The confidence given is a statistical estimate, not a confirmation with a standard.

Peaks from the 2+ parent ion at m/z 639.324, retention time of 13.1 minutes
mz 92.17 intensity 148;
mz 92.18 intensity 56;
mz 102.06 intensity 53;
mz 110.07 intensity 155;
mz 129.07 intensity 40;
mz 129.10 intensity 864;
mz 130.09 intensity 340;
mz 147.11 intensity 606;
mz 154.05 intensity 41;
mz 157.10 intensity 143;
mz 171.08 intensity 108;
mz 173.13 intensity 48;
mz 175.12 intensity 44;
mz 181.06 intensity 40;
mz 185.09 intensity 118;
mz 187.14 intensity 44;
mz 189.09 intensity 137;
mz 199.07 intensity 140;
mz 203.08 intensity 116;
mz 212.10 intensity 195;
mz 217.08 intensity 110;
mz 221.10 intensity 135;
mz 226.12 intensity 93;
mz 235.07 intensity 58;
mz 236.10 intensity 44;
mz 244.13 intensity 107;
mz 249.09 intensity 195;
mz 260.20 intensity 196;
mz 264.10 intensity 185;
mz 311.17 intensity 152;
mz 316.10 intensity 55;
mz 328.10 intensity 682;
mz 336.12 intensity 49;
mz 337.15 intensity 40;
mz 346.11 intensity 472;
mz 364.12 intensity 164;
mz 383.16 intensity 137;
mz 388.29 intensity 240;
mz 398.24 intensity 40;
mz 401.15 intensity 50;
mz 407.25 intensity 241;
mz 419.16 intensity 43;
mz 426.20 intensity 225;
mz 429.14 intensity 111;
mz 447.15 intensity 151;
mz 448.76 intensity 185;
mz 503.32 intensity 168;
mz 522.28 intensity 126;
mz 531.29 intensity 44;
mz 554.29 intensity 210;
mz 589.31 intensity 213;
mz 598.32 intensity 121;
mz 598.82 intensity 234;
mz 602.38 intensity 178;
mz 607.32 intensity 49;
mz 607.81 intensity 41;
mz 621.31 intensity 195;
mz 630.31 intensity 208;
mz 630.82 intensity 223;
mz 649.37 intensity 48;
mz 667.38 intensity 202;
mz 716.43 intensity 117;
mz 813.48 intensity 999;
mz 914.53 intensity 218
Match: ESM(ox)TPNVDKIK [confident, 99%]
Calculated mass: 1276.6333 Da | Intensity explained: 70% | Protein match: Bacterial extracellular solute-binding protein (VSAL_II0445, B6ER69) | Residues: 22-32 | Termini: one end was not made by the enzyme
Marked peaks:
147.11: y1
260.20: y2
388.29: y3
503.32: y4
602.38: y5
716.43: y6
813.48: y7
407.25: y7(2+)
914.53: y8
531.29: y9(2+)
217.08: b2
364.12: b3
129.10: y1-H2O
130.09: y1-NH3
398.24: y7-H2O(2+)
448.76: y8-H2O(2+)
522.28: y9-H2O(2+)
199.07: b2-H2O
346.11: b3-H2O
447.15: b4-H2O
102.06: a1
189.09: a2
336.12: a3
607.32: prec-CH4SO(2+)
630.31: prec-H2O(2+)
212.10: int PN
221.10: int M(ox)T-CO
235.07: int SM(ox)
244.13: int DK
249.09: int M(ox)T
311.17: int PNV
426.20: int PNVD
554.29: int PNVDK
667.38: int PNVDKI
630.82: prec-H2O(2+) isotope

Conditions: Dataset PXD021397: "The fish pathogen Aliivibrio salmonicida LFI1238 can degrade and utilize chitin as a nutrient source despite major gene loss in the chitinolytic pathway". Species: Aliivibrio salmonicida LFI1238. The proteins underwent trypsin digestion. Mass spectrometer: Q Exactive. Fragmentation method: HCD.